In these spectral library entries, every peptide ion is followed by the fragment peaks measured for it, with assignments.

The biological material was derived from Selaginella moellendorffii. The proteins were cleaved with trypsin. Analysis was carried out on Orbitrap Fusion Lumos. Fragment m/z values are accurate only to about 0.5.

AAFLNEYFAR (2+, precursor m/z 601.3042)
246.2/68[y2]  250.2/44  290.3/151[b3]  375.3/103[y3-H2O or a4]  383.3/57
393.4/167[y3]  394.3/45[y3+i]  403.3/92[b4]  404.3/49  474.3/47
480.5/74  487.1/70  491.8/149  492.6/222  500.5/63[b5-NH3]
501.6/47  504.5/63  509.6/87  515.6/130  517.5/121[b5]
518.6/64  527.6/60  529.4/105  530.6/1000[y8^2]  533.5/47
537.6/43  546.0/42  546.8/63  549.2/61  552.4/51
555.5/52  556.4/409[y4]  557.3/165[y4+i]  559.5/47  560.8/48
561.7/45  566.3/75  571.5/43  573.4/45  574.6/45
580.3/73  581.3/84  582.5/93  583.7/221  584.5/69
586.4/78  588.4/74  590.0/72  591.2/146  592.2/878[prec-H2O^2]
593.0/394  594.5/66  616.5/42  618.2/41  628.6/103
629.5/226[b6-NH3]  630.5/75[b6-NH3+i]  646.5/98[b6]  680.6/97  684.7/68
685.5/278[y5]  686.5/104[y5+i]  692.2/50  703.6/41  706.4/66
711.6/43  715.6/41  721.5/95  722.5/59  727.7/43
729.7/48  740.8/51  742.6/45  743.7/54  748.4/53
765.8/48  777.6/40  785.0/73  786.9/60  787.7/87
792.6/176[b7-NH3]  793.6/55[b7-NH3+i]  795.8/58  799.6/856[y6]  800.6/340[y6+i]
801.6/76  809.5/125[b7]  823.6/40  828.6/53  875.0/40
912.7/331[y7]  913.6/200[y7+i]  924.8/56  925.7/53  939.7/71
956.7/193[b8]  957.7/50[b8+i]  1027.7/74[b9]  1059.7/98[y8]  1060.8/44[y8+i]
Estimated probability: 99%